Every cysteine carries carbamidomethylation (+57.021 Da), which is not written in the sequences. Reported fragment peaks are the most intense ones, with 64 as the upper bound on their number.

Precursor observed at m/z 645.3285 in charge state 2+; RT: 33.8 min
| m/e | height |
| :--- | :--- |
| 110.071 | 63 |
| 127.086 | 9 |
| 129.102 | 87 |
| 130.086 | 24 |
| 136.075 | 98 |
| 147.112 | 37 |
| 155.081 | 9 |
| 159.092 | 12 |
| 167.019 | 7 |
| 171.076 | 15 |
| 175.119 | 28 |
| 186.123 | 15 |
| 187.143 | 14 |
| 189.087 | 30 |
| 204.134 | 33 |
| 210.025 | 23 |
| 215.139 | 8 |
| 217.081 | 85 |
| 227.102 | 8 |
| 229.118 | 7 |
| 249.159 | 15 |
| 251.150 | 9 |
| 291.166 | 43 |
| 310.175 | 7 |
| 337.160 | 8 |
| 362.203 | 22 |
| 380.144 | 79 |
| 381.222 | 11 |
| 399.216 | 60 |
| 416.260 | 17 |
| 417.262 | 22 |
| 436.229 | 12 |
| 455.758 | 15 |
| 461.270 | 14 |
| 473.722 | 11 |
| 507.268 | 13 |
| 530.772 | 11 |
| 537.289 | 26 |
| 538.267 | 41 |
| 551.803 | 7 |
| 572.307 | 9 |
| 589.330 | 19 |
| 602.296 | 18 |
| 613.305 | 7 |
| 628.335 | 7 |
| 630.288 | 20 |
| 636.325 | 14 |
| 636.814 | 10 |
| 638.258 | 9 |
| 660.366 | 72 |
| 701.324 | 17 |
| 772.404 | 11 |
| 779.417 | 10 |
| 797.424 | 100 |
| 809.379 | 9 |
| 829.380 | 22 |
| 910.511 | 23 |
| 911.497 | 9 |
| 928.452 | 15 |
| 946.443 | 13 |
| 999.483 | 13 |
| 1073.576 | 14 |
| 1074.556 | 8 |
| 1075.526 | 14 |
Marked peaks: y8 at 797.424; imm. Y at 136.075; y1-18 at 129.102; b2 at 217.081; b3 at 380.144; y7 at 660.366; imm. H at 110.071; y8^2 at 399.216; y3 at 291.166; y1 at 147.112; y2 at 204.134; a2 at 189.087; y10^2 at 537.289; y1-17 at 130.086; y9 at 910.511; y4 at 362.203; b7 at 829.380; b5 at 630.288; y6 at 589.330; a5 at 602.296; b6 at 701.324; y2-18 at 186.123; y9^2 at 455.758; b8 at 928.452; y5 at 461.270; p-18^2 at 636.325; y10 at 1073.576; b9 at 999.483; int. HAQV at 436.229; p-17^2 at 636.814; y8-18 at 779.417; y6-17 at 572.307; int. IH at 251.150; int. HAQ at 337.160
Assignment: SEYIHAQVASGK
Certainty: 99%
Modified residues: none
Theoretical neutral mass: 1288.6412 Da
Neutral mass: 1288.642 Da

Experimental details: Origin (species): Homo sapiens. Fragmented using HCD.